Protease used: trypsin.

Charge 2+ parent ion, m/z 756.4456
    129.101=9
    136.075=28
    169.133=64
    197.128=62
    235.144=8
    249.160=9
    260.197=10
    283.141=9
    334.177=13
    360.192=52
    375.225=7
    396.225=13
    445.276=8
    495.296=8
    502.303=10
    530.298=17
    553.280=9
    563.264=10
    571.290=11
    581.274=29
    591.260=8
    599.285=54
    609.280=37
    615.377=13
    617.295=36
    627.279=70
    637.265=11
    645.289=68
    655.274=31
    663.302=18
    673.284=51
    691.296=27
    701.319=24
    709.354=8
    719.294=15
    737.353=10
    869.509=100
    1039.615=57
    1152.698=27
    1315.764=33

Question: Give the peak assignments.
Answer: 260.197 y2; 375.225 y3; 869.509 y8; 1039.615 y10; 1152.698 y11; 1315.764 y12; 197.128 b2; 360.192 b3; 530.298 b5; 129.101 y1-H2O; 169.133 a2; 502.303 a5; 283.141 internal-PAN; 334.177 internal-YLG; 396.225 internal-LPAN; 495.296 internal-PANLV; 136.075 Imm-Y

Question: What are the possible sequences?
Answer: PVYLGLPANLVDLK, high

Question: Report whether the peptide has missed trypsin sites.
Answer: It has none.

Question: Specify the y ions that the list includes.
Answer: y2, y3, y8, y10, y11 and y12.